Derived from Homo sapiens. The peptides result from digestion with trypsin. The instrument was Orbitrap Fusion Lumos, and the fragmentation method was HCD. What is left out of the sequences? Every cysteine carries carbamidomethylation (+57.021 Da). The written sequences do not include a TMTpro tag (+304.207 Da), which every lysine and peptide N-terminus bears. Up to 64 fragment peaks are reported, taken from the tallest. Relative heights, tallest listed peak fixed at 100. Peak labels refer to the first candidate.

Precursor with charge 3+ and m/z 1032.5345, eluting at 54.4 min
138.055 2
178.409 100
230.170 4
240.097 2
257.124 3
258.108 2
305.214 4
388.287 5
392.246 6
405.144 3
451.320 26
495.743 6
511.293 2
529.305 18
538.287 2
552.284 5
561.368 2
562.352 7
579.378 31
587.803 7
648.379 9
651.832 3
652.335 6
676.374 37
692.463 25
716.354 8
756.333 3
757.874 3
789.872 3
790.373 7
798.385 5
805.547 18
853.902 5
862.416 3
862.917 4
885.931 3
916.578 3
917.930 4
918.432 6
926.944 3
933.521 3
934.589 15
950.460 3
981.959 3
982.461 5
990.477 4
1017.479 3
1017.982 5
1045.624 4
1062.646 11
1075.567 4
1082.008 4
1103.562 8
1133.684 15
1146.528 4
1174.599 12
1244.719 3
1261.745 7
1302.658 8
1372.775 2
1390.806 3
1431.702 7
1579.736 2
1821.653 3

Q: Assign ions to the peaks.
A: {"451.32": "y1 +K", "579.38": "y2 +Q", "692.46": "y3 +L", "805.55": "y4 +L", "934.59": "y5 +E", "1062.65": "y6 +Q", "1133.68": "y7 +A", "1261.75": "y8 +Q", "392.25": "b1 +S", "529.31": "b2 +H", "676.37": "b3 +F", "990.48": "b6 +PGC", "495.74": "b6^2", "1103.56": "b7 +L", "552.28": "b7^2", "1174.60": "b8 +A", "587.80": "b8^2", "1302.66": "b9 +Q", "651.83": "b9^2", "1431.70": "b10 +E", "716.35": "b10^2", "789.87": "b11^2 +M[Oxidation]", "853.90": "b12^2 +Q", "917.93": "b13^2 +Q", "981.96": "b14^2 +Q", "1017.48": "b15^2 +A", "561.37": "y2-18", "562.35": "y2-17", "916.58": "y5-18", "1045.62": "y6-17", "1244.72": "y8-17", "1372.78": "y9-17", "511.29": "b2-18", "648.38": "a3", "1075.57": "a7", "240.10": "QE-18 internal", "257.12": "QQ internal", "258.11": "QE internal", "405.14": "QEM[Oxidation] internal", "305.21": "cleaved tag", "918.43": "b13^2+i", "982.46": "b14^2+i", "1017.98": "b15^2+i"}

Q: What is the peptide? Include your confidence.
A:
#1 SHFPGCLAQEM[Oxidation]QQQAQELLQK	confident

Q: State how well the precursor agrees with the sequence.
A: The mass error is -0.3 ppm, as the calculated m/z is 1032.5348.

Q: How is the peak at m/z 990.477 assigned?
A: m/z 990.477 = b6; the first 6 residues (SHFPGC), charge 1+.

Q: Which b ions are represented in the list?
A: b1, b2, b3, b6, b7, b8, b9, b10, b11, b12, b13, b14 and b15.

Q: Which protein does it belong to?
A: Gem-associated protein 5 (GEMIN5, Q8TEQ6), residues 1472 to 1492.